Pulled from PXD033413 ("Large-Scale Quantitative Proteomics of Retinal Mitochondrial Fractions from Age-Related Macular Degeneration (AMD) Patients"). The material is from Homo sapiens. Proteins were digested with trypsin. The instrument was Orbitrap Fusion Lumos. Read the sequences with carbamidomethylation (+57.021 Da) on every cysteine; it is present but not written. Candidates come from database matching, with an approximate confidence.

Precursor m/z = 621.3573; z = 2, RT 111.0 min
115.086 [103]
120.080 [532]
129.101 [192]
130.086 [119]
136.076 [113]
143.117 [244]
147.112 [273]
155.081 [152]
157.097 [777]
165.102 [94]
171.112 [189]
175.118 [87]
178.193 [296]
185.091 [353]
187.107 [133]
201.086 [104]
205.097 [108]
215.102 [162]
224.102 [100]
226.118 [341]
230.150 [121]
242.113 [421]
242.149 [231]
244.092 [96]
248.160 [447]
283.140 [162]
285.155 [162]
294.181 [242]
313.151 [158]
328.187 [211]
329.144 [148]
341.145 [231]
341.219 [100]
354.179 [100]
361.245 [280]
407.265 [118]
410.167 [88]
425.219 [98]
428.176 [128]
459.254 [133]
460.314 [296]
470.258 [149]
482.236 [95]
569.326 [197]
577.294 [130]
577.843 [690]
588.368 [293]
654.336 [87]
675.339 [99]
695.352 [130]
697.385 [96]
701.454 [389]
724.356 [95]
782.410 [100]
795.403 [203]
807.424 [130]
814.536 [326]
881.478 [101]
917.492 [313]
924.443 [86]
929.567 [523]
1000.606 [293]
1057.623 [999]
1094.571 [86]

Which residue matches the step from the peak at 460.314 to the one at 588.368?
Taking the difference yields 128.054, in agreement with glutamine (Q), residue mass 128.059.

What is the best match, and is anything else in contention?
- SPGADLLQVLTK, probability 0.99

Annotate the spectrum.
129.101 -> y1-H2O; 130.086 -> y1-NH3; 147.112 -> y1; 155.081 -> int(PG); 157.097 -> a2; 185.091 -> b2; 224.102 -> b3-H2O; 226.118 -> int(PGA); 230.150 -> y2-H2O; 242.113 -> b3; 242.149 -> int(LQ); 244.092 -> int(GAD); 248.160 -> y2; 285.155 -> a4; 313.151 -> b4; 341.145 -> int(PGAD); 341.219 -> int(LQV); 361.245 -> y3; 410.167 -> b5-H2O; 428.176 -> b5; 460.314 -> y4; 470.258 -> int(DLLQ); 569.326 -> y11-NH3 2+; 577.843 -> y11 2+; 588.368 -> y5; 654.336 -> b7; 701.454 -> y6; 782.410 -> b8; 814.536 -> y7; 881.478 -> b9; 929.567 -> y8; 1000.606 -> y9; 1057.623 -> y10